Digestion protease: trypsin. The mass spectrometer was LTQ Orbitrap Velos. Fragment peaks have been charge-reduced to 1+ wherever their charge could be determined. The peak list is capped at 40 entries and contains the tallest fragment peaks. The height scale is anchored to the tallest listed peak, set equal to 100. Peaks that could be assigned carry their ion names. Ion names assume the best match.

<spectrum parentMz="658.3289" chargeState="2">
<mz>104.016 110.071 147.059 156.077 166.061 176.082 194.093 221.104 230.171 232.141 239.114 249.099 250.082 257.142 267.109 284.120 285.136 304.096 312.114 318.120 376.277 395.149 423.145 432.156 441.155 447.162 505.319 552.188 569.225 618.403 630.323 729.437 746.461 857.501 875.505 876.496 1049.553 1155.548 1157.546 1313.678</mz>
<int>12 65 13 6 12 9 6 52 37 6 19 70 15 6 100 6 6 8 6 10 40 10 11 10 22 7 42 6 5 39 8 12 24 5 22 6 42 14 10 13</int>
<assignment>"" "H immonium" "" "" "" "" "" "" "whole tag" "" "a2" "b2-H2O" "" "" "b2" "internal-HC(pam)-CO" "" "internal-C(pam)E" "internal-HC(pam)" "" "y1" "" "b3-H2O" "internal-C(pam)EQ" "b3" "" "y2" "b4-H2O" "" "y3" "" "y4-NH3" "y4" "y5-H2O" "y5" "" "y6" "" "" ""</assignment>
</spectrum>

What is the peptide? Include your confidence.
EHC(pam)EQLEK(tmt) [high]

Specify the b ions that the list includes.
b2 and b3.